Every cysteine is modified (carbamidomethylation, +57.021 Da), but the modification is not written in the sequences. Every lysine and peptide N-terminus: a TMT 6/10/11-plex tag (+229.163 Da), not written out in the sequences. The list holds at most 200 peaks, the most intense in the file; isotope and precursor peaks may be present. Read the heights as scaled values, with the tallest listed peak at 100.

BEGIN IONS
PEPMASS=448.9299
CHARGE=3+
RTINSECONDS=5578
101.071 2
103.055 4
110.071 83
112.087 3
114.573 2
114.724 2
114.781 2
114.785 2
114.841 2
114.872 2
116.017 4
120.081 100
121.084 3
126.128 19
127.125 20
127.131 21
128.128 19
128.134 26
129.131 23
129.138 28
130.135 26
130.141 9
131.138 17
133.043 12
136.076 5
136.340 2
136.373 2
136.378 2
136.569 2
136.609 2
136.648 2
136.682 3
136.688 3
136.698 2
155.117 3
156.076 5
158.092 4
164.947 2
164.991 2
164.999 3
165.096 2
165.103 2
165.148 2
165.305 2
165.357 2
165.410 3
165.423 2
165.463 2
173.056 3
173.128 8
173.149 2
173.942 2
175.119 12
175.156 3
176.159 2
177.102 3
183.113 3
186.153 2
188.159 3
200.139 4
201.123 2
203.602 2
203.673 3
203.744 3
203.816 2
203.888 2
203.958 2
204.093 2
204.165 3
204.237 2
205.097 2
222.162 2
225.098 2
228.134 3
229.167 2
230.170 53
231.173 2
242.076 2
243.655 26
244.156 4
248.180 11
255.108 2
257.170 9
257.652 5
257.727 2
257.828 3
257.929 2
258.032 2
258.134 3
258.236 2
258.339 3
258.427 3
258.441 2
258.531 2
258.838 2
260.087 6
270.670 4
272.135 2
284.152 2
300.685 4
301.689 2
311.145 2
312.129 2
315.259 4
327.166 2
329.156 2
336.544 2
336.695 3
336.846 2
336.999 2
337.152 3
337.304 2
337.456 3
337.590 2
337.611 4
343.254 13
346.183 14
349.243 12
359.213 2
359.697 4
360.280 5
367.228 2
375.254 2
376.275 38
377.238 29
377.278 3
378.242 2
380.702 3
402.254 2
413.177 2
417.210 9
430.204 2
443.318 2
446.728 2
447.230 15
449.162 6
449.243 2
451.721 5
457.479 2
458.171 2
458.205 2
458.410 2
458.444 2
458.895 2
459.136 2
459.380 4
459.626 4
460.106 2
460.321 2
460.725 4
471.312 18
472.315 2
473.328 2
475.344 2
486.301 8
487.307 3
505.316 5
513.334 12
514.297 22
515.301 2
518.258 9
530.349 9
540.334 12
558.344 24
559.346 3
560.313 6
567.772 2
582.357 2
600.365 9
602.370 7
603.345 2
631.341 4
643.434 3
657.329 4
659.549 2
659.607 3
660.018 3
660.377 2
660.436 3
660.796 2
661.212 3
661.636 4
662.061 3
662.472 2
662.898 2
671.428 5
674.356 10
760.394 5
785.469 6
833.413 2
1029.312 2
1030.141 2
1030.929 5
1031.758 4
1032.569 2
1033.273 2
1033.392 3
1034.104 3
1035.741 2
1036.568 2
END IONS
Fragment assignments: 175.119 -> y1 +R; 346.183 -> y3 +GN; 447.230 -> y4 +T; 560.313 -> y5 +L; 674.356 -> y6 +N; 343.254 -> b1 +L; 471.312 -> b2 +Q; 558.344 -> b3 +S; 671.428 -> b4 +L; 785.469 -> b5 +N; 158.092 -> y1-NH3; 272.135 -> y2-NH3; 136.569 -> y2-NH3(2+); 329.156 -> y3-NH3; 430.204 -> y4-NH3; 657.329 -> y6-NH3; 540.334 -> b3-H2O; 315.259 -> a1; 443.318 -> a2; 530.349 -> a3; 643.434 -> a4; 101.071 -> imm. Q; 112.087 -> imm. R-NH3; 230.170 -> tag ion; 126.128 -> reporter; 127.125 -> reporter; 127.131 -> reporter; 128.128 -> reporter; 128.134 -> reporter; 129.131 -> reporter; 129.138 -> reporter; 130.135 -> reporter; 130.141 -> reporter; 131.138 -> reporter; 231.173 -> tag ion iso1; 472.315 -> b2 iso1; 559.346 -> b3 iso1
Proposed sequence: LQSLNLTGNR - 0.99
PTMs: only the fixed ones
Molecular formula: C54[13C]4H102N17[15N]O18
Theoretical neutral mass: 1343.7724 Da
Precursor mass error: -3.4 ppm
Share of listed intensity explained: 36%
Organism: Mus musculus

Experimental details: organism=Mus musculus. Conditions of this sample: material: primary lung fibroblasts; tmt channels: control, hypoosmotic, hyperosmotic, low temperature, high temperature (duplicates) mixed in one run. Protein digestion was performed with trypsin. MS2 spectra: HCD, acquired on Q Exactive.